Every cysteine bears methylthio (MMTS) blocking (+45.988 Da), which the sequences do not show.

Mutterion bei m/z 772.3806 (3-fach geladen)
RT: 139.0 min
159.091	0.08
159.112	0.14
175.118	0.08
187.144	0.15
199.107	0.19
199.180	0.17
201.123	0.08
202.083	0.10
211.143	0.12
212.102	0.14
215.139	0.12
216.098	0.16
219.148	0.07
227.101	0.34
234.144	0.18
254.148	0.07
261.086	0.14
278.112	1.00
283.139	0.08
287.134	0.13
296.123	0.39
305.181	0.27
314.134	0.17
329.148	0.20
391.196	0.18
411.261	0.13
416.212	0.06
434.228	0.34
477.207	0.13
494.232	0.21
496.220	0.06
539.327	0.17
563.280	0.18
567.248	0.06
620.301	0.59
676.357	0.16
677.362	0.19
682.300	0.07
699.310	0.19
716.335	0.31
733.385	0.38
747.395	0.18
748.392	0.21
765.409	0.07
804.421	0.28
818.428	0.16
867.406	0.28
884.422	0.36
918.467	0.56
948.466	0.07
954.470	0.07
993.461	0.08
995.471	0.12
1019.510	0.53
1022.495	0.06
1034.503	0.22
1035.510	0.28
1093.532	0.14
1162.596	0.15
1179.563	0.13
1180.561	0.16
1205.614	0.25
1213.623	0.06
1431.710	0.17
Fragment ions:
y2+ 234.144
y3+ 305.181
y4+ 434.228
y5+ 620.301
y6+ 733.385
y7+ 804.421
y8+ 918.467
y9+ 1019.510
y11+ 1205.614
y13+ 1431.710
b2+ 278.112
b3+ 391.196
b7+ 716.335
b9+ 884.422
y4-H2O+ 416.212
b2-NH3+ 261.086
b7-NH3+ 699.310
b9-NH3+ 867.406
internal PE-CO 199.107
internal VT 201.123
internal LP 211.143
internal PN 212.102
internal TN 216.098
internal PE 227.101
internal GGPA 283.139
internal TNA 287.134
internal PES-H2O 296.123
internal PES 314.134
internal PNGGPA 494.232
W immonium 159.091
Peptide: YNLPNGGPAPESVTNAIWEASK (near certain, 99%)
Modified residues: none
Chemical formula: C103H155N27O34
Calculated mass: 2314.1230 Da
Mass error: -1.3 ppm
Intensity explained: 65%
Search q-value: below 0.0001
Protein match: Phosphoglucomutase 1 (PGM1, P33401)
Organism: Saccharomyces cerevisiae

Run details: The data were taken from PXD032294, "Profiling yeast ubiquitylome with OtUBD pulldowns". Sample organism: Saccharomyces cerevisiae. Digestion was done with trypsin. Source instrument: Q Exactive.